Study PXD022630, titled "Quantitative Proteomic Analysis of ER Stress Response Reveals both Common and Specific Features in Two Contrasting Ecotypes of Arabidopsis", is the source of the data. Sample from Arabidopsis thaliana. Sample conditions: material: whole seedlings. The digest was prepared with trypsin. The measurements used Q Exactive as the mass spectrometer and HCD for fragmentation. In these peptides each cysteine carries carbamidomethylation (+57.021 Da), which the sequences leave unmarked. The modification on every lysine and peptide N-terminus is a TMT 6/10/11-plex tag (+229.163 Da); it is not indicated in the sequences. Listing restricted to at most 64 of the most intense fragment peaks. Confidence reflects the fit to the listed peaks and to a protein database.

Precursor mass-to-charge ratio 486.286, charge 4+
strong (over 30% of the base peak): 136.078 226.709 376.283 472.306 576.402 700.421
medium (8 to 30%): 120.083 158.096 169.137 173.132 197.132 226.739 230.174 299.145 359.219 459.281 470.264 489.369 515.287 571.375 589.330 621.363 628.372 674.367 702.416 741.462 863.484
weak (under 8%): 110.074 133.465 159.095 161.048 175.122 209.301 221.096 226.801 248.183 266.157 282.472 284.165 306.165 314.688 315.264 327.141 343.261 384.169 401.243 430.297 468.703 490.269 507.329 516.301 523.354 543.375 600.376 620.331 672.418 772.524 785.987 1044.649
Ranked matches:
1. IEVEYYGSPVSLK: 0.99
Calculated mass: 1941.0865 Da | Explained intensity: 56% | Cleavages seen: 9 of 12 | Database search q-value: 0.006 | Observed mass: 1941.115 Da
Fragment matches: imm Y (136.078) | internal PV-CO (169.137) | internal PV (197.132) | internal YG (221.096) | tag ion (230.174) | internal SPV-H2O (266.157) | internal SPV (284.165) | internal YY-CO (299.145) | a1 (315.264) | internal YY (327.141) | b1 (343.261) | y1 (376.283) | b2 (472.306) | y2 (489.369) | a3 (543.375) | b3 (571.375) | y3 (576.402) | a4 (672.418) | b4 (700.421) | y5 (772.524) | b5 (863.484)